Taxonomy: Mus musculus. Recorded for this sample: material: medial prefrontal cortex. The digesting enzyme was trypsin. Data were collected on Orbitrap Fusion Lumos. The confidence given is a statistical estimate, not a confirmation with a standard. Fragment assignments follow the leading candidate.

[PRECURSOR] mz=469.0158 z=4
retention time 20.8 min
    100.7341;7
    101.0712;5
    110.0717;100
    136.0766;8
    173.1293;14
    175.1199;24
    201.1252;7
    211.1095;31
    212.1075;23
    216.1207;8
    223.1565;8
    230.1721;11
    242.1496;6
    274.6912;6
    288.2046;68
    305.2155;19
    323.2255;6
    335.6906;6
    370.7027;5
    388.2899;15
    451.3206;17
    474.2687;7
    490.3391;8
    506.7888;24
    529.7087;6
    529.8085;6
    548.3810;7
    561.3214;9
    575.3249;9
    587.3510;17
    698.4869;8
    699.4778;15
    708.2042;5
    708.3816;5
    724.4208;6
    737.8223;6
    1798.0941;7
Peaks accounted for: y_1 = 175.12, y_2 = 288.20, y_4 = 474.27, y_5 = 587.35, y_6 = 724.42, b_3++ = 506.79, b_4++ = 575.32, imm H = 110.07, whole tag = 305.22
Candidates:
* (+304.21)-K(+304.21)C(+57.02)DHHIADLR (very strong)
Mods: a TMTpro tag on the N-terminus, a TMTpro tag on K1 and carbamidomethylation on C2; Elemental formula: C68[13C]14H135N21[15N]4O22S; Intensity explained: 51%; Taxon: Mus musculus; Order not shown by the fragments: K1-D3, A7-D8